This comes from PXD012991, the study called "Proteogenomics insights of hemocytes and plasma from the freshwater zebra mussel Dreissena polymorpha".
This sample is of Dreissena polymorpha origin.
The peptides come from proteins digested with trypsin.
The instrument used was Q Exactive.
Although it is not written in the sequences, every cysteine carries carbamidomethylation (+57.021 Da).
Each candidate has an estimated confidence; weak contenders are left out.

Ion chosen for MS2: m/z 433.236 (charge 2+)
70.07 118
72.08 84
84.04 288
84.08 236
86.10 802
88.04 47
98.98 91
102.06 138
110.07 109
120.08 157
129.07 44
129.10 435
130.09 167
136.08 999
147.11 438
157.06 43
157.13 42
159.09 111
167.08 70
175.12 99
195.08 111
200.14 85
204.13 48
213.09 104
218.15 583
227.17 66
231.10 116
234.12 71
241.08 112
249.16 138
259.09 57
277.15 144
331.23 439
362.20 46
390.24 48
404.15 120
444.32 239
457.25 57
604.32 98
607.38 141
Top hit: EEYLLAK
Certainty: very high, 99%
Could also be: none close
Mods: none
Explained intensity: 79%
Cleavages seen: 5 of 6
Precursor neutral mass: 864.457 Da
Stretches of unproven order: none
Peak annotations:
  84.04 imm. E-H2O
  84.08 imm. K-NH3
  86.10 imm. L/I
  102.06 a1
  129.10 y1-H2O
  130.09 y1-NH3
  136.08 imm. Y
  147.11 y1
  200.14 y2-H2O
  218.15 y2
  227.17 int LL
  231.10 a2
  241.08 b2-H2O
  249.16 int YL-CO
  259.09 b2
  277.15 int YL
  331.23 y3
  390.24 int YLL
  404.15 b3-H2O
  444.32 y4
  607.38 y5